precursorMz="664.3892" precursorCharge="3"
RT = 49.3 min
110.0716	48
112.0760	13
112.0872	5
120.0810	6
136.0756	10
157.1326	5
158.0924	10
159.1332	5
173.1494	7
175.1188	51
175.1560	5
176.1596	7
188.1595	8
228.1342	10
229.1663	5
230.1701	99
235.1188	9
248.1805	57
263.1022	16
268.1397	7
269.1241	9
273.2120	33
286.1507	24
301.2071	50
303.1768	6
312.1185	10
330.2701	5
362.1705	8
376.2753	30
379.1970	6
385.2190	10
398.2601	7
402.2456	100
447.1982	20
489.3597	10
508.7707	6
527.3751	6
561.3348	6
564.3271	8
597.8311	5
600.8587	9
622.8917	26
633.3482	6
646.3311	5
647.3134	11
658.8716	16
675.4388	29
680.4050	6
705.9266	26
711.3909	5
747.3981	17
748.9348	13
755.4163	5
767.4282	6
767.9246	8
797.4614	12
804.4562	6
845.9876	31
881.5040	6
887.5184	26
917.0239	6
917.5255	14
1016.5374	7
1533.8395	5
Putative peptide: [TMT6plex]-APPHDK[TMT6plex]PDWLK[TMT6plex] (99%)
Mods: a TMT 6/10/11-plex tag on the N-terminus, a TMT 6/10/11-plex tag on K6 and a TMT 6/10/11-plex tag on K11
Error: -7.6 ppm
Bond coverage: 9 of 10
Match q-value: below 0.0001
Protein: NADH dehydrogenase [ubiquinone] 1 subunit C1, mitochondrial (NDUFC1, A0A9L0SY58)
Taxon: Equus caballus
Observed mass: 1990.146 Da
Order not shown by the fragments: P7-D8
Interpreted peaks: 376.2753: y(1) +K[TMT6plex]; 489.3597: y(2) +L; 675.4388: y(3) +W; 887.5184: y(5) +PD; 622.8917: y(6)^2+ +K[TMT6plex]; 680.4050: y(7)^2+ +D; 748.9348: y(8)^2+ +H; 797.4614: y(9)^2+ +P; 845.9876: y(10)^2+ +P; 564.3271: y(10)^3+; 301.2071: b(1) +[TMT6plex]-A; 398.2601: b(2) +P; 747.3981: b(5) +PHD; 658.8716: b(8)^2+ +K[TMT6plex]PD; 273.2120: a(1); 447.1982: int(PPHD); 804.4562: int(PPHDK[TMT6plex]); 110.0716: immonium H; 230.1701: cleaved tag

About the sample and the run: The sample was sourced from Equus caballus. The proteins underwent trypsin digestion. Analysis was carried out on Q Exactive HF.